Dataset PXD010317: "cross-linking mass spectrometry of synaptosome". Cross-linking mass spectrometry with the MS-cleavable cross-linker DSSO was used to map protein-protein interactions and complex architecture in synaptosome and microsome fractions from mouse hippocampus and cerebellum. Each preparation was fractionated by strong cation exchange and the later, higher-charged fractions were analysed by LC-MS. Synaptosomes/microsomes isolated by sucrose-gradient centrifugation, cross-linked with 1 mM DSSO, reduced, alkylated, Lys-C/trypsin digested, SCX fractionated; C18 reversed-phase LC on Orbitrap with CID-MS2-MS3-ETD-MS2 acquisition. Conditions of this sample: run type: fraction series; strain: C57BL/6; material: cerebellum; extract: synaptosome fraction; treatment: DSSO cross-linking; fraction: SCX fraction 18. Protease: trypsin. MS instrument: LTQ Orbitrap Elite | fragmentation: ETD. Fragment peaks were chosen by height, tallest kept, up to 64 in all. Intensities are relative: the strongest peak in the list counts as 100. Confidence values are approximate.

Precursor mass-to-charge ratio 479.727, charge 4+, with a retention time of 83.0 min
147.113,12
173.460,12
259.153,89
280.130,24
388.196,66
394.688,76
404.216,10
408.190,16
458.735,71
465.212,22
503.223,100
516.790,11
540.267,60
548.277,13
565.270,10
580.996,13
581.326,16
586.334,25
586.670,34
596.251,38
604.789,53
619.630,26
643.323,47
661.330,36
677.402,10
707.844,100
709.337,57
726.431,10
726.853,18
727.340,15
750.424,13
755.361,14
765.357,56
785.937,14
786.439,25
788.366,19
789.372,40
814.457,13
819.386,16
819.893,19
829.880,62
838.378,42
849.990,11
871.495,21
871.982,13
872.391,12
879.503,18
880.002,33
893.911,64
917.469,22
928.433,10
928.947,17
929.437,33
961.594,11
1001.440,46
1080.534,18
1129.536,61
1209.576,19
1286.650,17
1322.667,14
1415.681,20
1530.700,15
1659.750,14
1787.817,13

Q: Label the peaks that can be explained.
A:
147.11,y1 +K
404.22,y3 +EQ
259.15,z2 +QK
388.20,z3 +E
503.22,z4 +D
788.37,z6 +RE
394.69,z6++
458.74,z7++ +K
540.27,z8++ +Y
604.79,z9++ +E
661.33,z10++ +L
726.85,z11++ +M
755.36,z12++ +G
819.39,z13++ +Q
280.13,c2 +DF
408.19,c3 +Q
465.21,c4 +G
596.25,c5 +M
709.34,c6 +L
838.38,c7 +E
1001.44,c8 +Y
1129.54,c9 +K
565.27,c9++
643.32,c10++ +R
707.84,c11++ +E
765.36,c12++ +D
829.88,c13++ +E
893.91,c14++ +Q
789.37,z6+H
917.47,z7+H
1080.53,z8+H
1209.58,z9+H
1322.67,z10+H
819.89,z13++ 13C

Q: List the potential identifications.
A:
1. DFQGMLEYKREDEQK (0.99)

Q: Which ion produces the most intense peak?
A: That's z4 at m/z 503.223, in other words the last 4 residues (DEQK), charge 1+.